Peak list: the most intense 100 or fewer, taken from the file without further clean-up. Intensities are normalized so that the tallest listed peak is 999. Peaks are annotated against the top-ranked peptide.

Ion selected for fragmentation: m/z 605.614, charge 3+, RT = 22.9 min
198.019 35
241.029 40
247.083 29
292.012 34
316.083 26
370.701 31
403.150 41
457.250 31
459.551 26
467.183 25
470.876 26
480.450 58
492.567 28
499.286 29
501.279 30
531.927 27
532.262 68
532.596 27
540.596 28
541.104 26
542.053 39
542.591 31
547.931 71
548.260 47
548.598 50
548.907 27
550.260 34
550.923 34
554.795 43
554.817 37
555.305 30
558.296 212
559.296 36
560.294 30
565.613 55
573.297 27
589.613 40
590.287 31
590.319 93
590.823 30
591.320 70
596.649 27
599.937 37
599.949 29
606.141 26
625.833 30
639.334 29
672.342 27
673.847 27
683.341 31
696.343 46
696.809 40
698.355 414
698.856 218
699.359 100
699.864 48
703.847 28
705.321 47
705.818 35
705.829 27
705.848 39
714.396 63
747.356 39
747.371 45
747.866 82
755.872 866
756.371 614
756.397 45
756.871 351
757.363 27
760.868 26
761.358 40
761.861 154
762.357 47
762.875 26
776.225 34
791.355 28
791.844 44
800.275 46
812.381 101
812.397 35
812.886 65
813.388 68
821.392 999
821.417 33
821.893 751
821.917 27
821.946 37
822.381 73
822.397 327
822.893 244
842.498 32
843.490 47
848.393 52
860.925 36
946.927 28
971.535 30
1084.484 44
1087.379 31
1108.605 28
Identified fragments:
y5+: 558.296
y6+: 714.396
y7+: 842.498
y8+: 971.535
y9+: 1108.605
y9++: 554.795
y10++: 590.319
y12++: 698.355
y13++: 755.872
y14++: 821.392
y14+++: 547.931
b13++: 791.844
b14++: 848.393
y13-NH3++: 747.356
y14-H2O++: 812.381
prec-NH3+++: 599.937
y14+++ M+1: 548.260
y14+++ M+2: 548.598
y5+ M+1: 559.296
y10++ M+1: 590.823
y12++ M+1: 698.856
y12++ M+2: 699.359
y12++ M+3: 699.864
y13++ M+1: 756.371
y13++ M+2: 756.871
y14-H2O++ M+1: 812.886
y14-H2O++ M+2: 813.388
y14++ M+1: 821.893
Hits:
- (ac)-MMDSEAHEKRPPMLT (secure)
Elemental formula: C75H123N21O25S3; Theoretical neutral mass: 1813.8161 Da; Intensity explained: 63%; Bond coverage: 11 of 14; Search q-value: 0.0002; Neutral mass: 1813.820 Da; Order not fixed by the main ion series: S4-E5, P11-M13

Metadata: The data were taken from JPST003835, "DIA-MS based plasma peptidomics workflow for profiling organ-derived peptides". Species of origin: Mus musculus. Recorded for this sample: material: kidney; extract: endogenous peptide extract. Which protease was used? None; the peptides were measured undigested. The data come from timsTOF HT.